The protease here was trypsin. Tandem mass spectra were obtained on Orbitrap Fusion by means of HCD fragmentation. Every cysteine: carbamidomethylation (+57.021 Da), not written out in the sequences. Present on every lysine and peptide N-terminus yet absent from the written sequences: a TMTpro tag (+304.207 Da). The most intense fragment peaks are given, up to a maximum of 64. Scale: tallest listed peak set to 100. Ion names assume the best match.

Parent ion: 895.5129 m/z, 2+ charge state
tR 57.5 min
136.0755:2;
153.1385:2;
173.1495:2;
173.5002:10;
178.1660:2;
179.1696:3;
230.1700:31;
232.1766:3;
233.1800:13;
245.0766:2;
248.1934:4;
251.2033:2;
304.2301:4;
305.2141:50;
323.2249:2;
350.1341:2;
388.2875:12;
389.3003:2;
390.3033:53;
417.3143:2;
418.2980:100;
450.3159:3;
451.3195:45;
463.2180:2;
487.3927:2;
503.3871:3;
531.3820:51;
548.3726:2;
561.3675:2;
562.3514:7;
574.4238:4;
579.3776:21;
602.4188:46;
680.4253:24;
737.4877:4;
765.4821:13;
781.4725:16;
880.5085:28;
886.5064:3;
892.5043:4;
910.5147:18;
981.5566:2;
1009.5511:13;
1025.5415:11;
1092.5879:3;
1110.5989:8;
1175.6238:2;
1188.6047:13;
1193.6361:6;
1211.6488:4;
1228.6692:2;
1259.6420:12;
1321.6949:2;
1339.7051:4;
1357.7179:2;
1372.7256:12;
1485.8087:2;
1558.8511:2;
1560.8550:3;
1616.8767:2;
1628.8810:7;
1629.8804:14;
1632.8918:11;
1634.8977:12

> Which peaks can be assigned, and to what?
136.08 immonium Y, 245.08 int(DE), 305.21 tag ion, 350.13 int(AYD), 390.30 a1, 418.30 b1, 451.32 y1, 463.22 int(LAYD), 503.39 a2, 531.38 b2, 561.37 y2-H2O, 562.35 y2-NH3, 574.42 a3, 579.38 y2, 602.42 b3, 680.43 y3, 737.49 a4, 765.48 b4, 781.47 y4, 880.51 b5, 886.51 precursor-H2O²⁺, 892.50 y5-H2O, 910.51 y5, 981.56 a6, 1009.55 b6, 1025.54 y6, 1092.59 b7-H2O, 1110.60 b7, 1188.60 y7, 1193.64 b8-H2O, 1211.65 b8, 1259.64 y8, 1321.69 b9-H2O, 1339.71 b9, 1372.73 y9

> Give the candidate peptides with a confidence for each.
  ILAYDETTQK	confident

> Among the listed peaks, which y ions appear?
y1, y2, y3, y4, y5, y6, y7, y8 and y9.

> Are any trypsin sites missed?
None.